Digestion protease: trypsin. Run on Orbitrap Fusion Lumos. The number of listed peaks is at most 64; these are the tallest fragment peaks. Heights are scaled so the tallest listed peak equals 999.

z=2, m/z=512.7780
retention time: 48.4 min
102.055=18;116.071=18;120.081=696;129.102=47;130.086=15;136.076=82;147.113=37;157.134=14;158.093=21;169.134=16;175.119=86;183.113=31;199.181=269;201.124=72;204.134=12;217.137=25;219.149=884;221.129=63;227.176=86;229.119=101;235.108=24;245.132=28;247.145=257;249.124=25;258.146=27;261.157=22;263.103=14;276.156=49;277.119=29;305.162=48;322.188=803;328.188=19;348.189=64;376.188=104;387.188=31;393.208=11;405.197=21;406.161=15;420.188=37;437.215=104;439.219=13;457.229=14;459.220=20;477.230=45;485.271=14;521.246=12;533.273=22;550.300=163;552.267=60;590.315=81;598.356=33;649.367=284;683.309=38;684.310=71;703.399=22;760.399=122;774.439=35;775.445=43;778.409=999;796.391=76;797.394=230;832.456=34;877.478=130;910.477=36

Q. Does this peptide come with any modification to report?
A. No, none.

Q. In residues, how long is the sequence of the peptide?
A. It contains 8 residues.

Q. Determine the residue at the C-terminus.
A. Arginine [R].

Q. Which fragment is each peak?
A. 175.119 = y1, 322.188 = y2, 437.215 = y3, 550.300 = y4, 649.367 = y5, 778.409 = y6, 877.478 = y7, 247.145 = b2, 376.188 = b3, 158.093 = y1-NH3, 305.162 = y2-NH3, 420.188 = y3-NH3, 533.273 = y4-NH3, 760.399 = y6-H2O, 219.149 = a2, 348.189 = a3, 201.124 = internal-VE-CO, 229.119 = internal-VE, 235.108 = internal-DF-CO, 263.103 = internal-DF, 328.188 = internal-VEV, 457.229 = internal-EVID, 102.055 = imm E, 120.081 = imm F

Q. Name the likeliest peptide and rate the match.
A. FVEVIDFR
Posterior probability: 99%